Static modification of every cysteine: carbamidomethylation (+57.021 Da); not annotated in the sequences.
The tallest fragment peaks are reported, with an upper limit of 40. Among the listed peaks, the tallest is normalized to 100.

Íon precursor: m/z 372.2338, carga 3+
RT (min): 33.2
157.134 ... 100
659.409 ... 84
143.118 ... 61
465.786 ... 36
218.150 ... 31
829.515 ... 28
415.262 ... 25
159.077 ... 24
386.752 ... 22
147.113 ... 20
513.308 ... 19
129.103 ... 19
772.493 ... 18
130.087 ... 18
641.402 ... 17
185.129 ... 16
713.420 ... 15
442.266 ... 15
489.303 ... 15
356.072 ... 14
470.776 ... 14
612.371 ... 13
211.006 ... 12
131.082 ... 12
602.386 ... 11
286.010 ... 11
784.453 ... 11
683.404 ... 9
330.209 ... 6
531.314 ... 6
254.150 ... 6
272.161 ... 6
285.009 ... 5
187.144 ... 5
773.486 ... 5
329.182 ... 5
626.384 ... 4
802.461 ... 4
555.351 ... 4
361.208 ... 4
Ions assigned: 157.13 [a2], 465.79 [y9^2], 218.15 [y2], 147.11 [y1], 129.10 [y1-H2O], 130.09 [y1-NH3], 185.13 [b2], 442.27 [int. LAEK], 489.30 [y5], 254.15 [int. TLG-H2O], 272.16 [int. TLG], 329.18 [int. AEK], 626.38 [b6]
First choice: LALAEKTLGAK, 90%
PTMs: none
Chemical formula: C50H91N13O15
Theoretical neutral mass: 1113.6758 Da
Cleavages seen: 4 of 10
Taxon: Brucella abortus

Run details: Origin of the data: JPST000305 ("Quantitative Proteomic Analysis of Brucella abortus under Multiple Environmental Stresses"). Sample origin: Brucella abortus. The sample: strain: 104-M; material: cells. For digestion, trypsin was used. The experiment used Q Exactive as its mass spectrometer.